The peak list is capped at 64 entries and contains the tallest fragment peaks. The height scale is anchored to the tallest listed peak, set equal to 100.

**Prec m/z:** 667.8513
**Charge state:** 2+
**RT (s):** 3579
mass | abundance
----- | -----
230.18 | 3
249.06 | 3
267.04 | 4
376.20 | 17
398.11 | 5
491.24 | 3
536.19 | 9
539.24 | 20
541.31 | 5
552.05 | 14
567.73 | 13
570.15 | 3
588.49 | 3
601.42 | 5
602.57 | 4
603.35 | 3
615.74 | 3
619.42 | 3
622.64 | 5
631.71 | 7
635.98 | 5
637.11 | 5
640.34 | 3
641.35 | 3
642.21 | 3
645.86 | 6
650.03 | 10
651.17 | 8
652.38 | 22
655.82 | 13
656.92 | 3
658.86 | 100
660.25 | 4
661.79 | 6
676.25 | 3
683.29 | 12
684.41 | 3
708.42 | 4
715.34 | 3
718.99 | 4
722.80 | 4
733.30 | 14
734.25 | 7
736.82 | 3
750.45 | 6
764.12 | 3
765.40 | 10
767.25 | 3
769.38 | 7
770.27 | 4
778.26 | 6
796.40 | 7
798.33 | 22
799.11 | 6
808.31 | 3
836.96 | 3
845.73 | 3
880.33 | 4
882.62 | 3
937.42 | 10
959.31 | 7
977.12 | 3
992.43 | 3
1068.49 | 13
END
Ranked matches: {"EHMGDILYK(tmt)": "99%"}
Chemical formula: C57[13C]4H96N13[15N]O17S
Precursor mass error: -1.7 ppm
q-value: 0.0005
Protein: V-type proton ATPase catalytic subunit A (ATP6V1A, P38606)
Neutral mass: 1333.688 Da
Annotation: y1 376.20; y2 539.24; y3 652.38; y4 765.40; y6 937.42; y7 1068.49; b2 267.04; b3 398.11; b5 570.15; b6 683.29; b7 796.40; b8 959.31; b2-H2O 249.06; b5-H2O 552.05; b7-H2O 778.26; p-H2O 2+ 658.86; b6 M+1 684.41

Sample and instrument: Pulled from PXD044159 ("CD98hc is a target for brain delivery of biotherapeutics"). The origin of the sample is Homo sapiens. The study engineers an Fc-based transport vehicle binding CD98hc (SLC3A2) to carry antibodies across the blood-brain barrier, and characterises its kinetics and biodistribution in knock-in mice and cynomolgus monkeys. These runs are TMT-multiplexed proteomics of isolated brain vessels (capillaries), likely used to profile membrane transporter targets such as CD98hc at the blood-brain barrier. The runs are two TMT sets, each split into 8 high-pH fractions. Peptides were produced with trypsin as the protease. Fragmentation: CID; instrument: Orbitrap Fusion. Low-resolution MS/MS; allow 0.5 m/z on fragment masses.